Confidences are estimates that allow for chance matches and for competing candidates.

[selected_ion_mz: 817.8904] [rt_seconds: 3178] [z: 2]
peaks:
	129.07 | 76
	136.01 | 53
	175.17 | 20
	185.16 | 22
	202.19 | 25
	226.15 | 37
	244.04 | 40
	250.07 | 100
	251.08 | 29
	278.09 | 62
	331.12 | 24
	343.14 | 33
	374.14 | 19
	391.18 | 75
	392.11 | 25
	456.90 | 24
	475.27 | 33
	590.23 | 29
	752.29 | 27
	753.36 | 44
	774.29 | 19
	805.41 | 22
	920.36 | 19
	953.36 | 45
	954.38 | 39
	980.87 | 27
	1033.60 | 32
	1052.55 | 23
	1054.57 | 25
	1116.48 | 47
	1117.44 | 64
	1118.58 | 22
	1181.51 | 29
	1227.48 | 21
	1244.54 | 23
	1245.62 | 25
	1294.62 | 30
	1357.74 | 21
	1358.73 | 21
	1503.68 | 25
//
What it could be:
1. NYLQYSLYDQAEK	secure, 99%
PTMs: none | Calculated monoisotopic mass: 1633.7624 Da | Error: +2.4 ppm | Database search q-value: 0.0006 | Protein: 26S proteasome non-ATPase regulatory subunit 3 (XELAEV_18043155mg, A0A974H2J6) | Organism: Xenopus laevis | Observed mass: 1633.766 Da
Identified fragments: y(1)-H2O+ 129.07, Y immonium 136.01, a(2)+ 250.07, b(2)+ 278.09, b(3)-NH3+ 374.14, b(3)+ 391.18, b(3)+ isotope 392.11, y(4)+ 475.27, y(5)+ 590.23, b(6)-NH3+ 752.29, y(6)+ 753.36, y(8)+ 953.36, y(9)+ 1116.48, y(10)-NH3+ 1227.48, y(10)+ 1244.54, y(11)+ 1357.74, y(11)+ isotope 1358.73, y(12)-NH3+ 1503.68

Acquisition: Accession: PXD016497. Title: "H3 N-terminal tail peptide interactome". The sample comes from Xenopus laevis. Digested with trypsin. The mass spectrometer used was Orbitrap Fusion, with HCD as the fragmentation method. Fragment tolerance: 0.5 m/z.